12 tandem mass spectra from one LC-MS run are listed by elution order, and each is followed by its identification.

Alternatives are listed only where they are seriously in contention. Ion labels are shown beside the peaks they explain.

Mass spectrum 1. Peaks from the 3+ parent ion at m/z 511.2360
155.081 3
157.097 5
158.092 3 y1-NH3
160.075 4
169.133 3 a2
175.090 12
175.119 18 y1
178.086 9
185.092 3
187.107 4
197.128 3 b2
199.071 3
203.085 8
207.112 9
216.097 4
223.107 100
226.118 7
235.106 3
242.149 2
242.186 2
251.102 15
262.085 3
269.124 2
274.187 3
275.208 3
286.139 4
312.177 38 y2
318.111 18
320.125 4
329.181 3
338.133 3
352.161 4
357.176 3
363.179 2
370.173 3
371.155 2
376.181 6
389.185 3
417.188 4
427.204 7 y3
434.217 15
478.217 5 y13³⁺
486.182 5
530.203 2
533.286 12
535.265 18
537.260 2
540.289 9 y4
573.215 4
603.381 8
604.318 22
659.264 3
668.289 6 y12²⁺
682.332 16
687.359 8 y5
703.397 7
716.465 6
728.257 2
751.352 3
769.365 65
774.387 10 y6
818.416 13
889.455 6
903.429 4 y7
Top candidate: VPGGGTC(cam)ESFLDHR
Certainty: high, 99%
Formula: C64H98N20O22S
Calculated mass: 1530.6885 Da
Taxon: Ruegeria pomeroyi

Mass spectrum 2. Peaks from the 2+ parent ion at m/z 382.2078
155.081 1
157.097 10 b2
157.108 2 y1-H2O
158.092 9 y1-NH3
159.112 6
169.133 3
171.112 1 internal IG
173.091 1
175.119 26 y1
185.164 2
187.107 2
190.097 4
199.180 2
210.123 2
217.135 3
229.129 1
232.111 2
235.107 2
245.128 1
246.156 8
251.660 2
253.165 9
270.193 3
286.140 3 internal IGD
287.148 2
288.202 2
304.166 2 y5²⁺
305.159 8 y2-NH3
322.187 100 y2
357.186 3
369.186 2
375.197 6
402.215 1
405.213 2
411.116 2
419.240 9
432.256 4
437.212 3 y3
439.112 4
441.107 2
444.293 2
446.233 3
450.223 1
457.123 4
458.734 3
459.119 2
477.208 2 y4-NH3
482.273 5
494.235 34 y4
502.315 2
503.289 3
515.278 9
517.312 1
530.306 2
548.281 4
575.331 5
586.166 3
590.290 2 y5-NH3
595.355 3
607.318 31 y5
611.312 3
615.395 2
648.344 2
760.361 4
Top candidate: GVIGDFR
Certainty: high, 99%
Formula: C34H54N10O10
Calculated mass: 762.4024 Da
Taxon: Ruegeria pomeroyi

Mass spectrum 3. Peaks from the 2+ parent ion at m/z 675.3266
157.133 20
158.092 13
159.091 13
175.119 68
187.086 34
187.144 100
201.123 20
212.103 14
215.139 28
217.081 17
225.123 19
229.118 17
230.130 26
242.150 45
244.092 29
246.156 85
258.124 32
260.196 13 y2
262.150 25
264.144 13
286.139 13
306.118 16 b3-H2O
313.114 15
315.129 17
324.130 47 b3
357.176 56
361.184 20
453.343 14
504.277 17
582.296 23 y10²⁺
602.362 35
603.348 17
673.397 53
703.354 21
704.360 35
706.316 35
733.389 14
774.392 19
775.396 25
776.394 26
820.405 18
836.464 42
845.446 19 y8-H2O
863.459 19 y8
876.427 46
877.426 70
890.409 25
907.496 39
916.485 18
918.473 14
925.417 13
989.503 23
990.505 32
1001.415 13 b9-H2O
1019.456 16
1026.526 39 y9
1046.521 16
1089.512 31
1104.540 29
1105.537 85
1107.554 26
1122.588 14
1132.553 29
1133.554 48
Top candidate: DAHYC(cam)LTASALK
Certainty: fairly high, 90%
Formula: C58H92N16O19S
Calculated mass: 1348.6445 Da
Taxon: Ruegeria pomeroyi

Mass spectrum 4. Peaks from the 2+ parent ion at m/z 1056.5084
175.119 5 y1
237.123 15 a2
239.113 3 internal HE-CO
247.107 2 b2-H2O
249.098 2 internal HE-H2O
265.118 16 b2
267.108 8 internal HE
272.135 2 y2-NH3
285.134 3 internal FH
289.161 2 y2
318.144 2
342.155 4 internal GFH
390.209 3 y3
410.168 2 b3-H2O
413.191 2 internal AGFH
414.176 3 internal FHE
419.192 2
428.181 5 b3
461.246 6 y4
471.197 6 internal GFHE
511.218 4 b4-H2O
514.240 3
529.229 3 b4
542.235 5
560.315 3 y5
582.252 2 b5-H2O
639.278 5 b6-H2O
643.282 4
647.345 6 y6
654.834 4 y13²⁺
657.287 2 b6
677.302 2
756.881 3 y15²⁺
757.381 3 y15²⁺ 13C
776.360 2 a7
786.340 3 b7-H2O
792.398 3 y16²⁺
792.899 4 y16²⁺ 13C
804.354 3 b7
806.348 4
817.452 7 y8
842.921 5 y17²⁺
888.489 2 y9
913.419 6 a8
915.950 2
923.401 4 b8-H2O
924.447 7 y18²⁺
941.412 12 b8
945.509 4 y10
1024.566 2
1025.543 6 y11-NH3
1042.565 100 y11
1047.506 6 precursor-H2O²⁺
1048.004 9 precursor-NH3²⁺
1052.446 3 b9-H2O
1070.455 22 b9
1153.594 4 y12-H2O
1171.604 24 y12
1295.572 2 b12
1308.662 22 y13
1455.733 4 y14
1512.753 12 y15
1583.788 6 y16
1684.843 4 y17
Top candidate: TYYTAGFHEPGAGLSVATNR
Certainty: high, 99%
Formula: C94H138N26O30
Calculated mass: 2111.0072 Da
Taxon: Ruegeria pomeroyi

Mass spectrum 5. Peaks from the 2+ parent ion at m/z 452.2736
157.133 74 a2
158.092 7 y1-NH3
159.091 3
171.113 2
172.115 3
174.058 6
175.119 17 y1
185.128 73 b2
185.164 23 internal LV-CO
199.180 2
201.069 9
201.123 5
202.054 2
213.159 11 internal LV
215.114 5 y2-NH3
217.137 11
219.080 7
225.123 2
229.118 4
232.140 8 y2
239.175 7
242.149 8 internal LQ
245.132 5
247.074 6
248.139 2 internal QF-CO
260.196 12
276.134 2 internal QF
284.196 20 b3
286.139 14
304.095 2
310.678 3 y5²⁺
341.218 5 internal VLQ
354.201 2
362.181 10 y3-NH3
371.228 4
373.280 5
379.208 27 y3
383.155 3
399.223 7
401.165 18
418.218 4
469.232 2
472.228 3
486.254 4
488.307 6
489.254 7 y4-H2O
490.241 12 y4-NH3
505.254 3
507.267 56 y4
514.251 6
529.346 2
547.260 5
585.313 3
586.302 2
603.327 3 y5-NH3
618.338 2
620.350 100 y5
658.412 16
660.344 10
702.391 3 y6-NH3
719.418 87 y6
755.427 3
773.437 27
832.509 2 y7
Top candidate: ALVLQFGR
Certainty: high, 99%
Formula: C42H70N12O10
Calculated mass: 902.5338 Da
Taxon: Ruegeria pomeroyi

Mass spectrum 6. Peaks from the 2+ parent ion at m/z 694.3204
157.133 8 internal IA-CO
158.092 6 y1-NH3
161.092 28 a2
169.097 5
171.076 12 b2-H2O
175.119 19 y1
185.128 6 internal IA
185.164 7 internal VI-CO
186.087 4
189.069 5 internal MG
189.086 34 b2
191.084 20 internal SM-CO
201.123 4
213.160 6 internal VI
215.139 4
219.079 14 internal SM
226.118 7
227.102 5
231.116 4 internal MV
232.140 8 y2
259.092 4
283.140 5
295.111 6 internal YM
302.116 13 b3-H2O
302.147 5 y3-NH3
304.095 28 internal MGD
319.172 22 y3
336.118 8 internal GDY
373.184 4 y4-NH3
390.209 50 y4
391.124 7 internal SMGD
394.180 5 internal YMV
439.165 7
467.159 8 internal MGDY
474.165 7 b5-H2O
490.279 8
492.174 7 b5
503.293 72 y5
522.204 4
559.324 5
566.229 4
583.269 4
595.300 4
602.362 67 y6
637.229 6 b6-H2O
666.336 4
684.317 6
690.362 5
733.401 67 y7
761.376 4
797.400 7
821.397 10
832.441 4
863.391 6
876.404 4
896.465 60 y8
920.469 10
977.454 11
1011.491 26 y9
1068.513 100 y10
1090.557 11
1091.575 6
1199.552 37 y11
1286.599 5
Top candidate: TSMGDYMVIASGR
Certainty: high, 99%
Formula: C57H94N16O20S2
Calculated mass: 1386.6272 Da
Taxon: Ruegeria pomeroyi

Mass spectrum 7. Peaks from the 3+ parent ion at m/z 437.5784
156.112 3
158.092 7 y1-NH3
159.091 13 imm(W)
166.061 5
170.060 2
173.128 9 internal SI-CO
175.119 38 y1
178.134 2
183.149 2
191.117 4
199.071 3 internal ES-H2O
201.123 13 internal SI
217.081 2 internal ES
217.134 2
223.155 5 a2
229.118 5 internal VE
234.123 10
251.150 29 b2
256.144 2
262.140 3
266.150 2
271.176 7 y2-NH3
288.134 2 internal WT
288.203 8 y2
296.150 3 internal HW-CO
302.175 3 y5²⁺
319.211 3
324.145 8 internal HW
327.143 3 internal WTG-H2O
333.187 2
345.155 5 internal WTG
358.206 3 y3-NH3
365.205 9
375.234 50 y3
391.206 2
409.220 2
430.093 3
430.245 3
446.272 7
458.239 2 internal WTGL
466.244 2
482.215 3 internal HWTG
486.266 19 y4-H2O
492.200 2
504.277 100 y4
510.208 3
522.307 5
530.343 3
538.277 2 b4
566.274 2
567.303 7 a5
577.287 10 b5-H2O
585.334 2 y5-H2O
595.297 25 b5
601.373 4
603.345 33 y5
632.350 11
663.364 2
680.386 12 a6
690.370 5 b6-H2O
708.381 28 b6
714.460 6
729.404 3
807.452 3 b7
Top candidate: LHWTGLVESIR
Certainty: high, 99%
Formula: C60H95N17O16
Calculated mass: 1309.7143 Da
Taxon: Ruegeria pomeroyi

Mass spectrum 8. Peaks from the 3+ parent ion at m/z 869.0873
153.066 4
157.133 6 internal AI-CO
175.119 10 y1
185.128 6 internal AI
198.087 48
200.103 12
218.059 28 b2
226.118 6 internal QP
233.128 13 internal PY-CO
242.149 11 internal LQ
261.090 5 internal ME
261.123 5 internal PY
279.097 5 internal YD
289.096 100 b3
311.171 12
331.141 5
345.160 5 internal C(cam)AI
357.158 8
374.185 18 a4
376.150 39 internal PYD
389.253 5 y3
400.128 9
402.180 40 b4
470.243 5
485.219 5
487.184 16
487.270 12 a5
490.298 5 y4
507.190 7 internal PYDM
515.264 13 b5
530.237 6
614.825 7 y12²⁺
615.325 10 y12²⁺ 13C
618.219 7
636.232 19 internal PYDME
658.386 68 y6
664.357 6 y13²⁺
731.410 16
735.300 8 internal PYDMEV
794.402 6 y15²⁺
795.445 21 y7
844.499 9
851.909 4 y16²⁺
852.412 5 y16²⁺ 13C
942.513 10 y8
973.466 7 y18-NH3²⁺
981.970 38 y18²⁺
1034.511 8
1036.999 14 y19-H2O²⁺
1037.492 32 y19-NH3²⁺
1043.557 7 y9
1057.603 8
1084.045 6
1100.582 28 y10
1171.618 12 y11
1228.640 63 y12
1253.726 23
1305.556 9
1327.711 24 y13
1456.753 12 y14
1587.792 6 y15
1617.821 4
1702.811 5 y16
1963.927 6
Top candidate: GC(cam)AILQPYDMEVGAGTFHPATTLR
Certainty: high, 99%
Formula: C114H177N31O35S2
Calculated mass: 2604.2465 Da
Taxon: Ruegeria pomeroyi

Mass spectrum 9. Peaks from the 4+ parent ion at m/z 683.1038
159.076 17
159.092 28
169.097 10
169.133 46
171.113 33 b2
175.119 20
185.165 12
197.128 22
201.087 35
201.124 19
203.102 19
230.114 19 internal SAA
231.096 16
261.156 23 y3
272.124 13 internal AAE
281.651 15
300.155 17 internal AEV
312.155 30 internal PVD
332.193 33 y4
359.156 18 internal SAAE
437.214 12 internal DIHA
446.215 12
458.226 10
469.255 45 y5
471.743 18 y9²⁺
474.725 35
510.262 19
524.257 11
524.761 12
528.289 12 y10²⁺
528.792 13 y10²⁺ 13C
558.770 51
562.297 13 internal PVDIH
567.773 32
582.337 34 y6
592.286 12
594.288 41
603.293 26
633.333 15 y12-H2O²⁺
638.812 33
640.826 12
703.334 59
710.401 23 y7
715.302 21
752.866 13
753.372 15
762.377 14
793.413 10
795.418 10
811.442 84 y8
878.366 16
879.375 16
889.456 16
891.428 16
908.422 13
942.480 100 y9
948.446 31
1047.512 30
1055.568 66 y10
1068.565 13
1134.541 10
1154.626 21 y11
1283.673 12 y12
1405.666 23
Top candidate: GIPVDIHAEEGVSAAEVIMTQLHAGGK
Certainty: fairly high, 90%
Formula: C118H193N33O39S
Calculated mass: 2728.3854 Da
Taxon: Ruegeria pomeroyi

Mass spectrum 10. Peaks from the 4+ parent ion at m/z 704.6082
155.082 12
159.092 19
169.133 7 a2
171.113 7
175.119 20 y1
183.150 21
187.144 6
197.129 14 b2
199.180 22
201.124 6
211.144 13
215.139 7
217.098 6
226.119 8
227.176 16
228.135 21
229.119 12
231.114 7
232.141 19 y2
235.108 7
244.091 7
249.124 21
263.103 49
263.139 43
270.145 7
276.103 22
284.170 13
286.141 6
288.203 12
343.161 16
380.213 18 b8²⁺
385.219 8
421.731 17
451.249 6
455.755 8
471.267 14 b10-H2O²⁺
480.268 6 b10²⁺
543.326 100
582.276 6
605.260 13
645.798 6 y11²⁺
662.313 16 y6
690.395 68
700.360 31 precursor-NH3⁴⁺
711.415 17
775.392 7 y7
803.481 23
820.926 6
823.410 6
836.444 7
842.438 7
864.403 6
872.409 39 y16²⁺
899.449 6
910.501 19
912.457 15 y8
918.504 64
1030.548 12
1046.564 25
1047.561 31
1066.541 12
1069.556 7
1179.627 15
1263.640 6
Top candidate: VPLGSPHAVTIPGAIDAFC(cam)HLAETEGR
Certainty: fairly high, 90%
Formula: C124H195N35O38S
Calculated mass: 2814.4123 Da
Taxon: Ruegeria pomeroyi

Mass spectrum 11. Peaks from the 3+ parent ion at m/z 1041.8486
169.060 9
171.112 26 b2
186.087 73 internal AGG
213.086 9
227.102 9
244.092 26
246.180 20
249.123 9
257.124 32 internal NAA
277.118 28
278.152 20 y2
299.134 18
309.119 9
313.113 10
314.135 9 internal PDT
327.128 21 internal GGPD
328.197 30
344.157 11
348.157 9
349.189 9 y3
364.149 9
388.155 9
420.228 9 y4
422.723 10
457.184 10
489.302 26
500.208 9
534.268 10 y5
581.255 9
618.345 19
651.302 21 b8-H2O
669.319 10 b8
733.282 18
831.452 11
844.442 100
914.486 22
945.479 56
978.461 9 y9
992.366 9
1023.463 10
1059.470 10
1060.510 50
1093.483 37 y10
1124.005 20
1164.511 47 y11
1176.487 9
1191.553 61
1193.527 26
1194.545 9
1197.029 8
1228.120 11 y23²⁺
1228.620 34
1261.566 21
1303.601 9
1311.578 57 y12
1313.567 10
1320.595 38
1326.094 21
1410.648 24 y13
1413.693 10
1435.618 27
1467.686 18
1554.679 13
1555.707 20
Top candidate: GLAGGPDTPPPFHAIATIVFADQNAMNAAMK
Certainty: fairly high, 90%
Formula: C139H215N37O41S2
Calculated mass: 3122.5318 Da
Taxon: Ruegeria pomeroyi

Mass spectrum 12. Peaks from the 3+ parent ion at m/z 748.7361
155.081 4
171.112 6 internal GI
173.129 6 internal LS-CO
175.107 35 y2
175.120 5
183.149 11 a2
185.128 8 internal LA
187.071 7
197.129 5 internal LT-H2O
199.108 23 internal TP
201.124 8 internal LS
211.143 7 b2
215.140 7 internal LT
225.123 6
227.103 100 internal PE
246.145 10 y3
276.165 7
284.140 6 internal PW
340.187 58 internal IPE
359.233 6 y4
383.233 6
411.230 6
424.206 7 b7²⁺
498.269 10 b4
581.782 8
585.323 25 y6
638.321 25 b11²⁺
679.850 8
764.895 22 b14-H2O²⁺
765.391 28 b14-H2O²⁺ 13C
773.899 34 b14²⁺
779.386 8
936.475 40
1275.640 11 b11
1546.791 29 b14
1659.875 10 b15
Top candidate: LPWTPDHILSDLTGIPELAGV
Certainty: fairly high, 90%
Formula: C104H162N24O31
Calculated mass: 2243.1838 Da
Taxon: Ruegeria pomeroyi

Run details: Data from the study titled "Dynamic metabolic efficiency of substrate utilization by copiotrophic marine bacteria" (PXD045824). Species listed for the study: Alteromonas macleodii and Ruegeria pomeroyi DSS-3. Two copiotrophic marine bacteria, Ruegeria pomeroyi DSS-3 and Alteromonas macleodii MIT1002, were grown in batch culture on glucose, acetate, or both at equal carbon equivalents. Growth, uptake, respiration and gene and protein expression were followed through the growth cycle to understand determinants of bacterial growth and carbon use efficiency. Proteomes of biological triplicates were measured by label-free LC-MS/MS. Sample details: strain: DSS-3; material: cells; medium: acetate. Proteins were digested with trypsin. For these measurements the instrument was Orbitrap Fusion.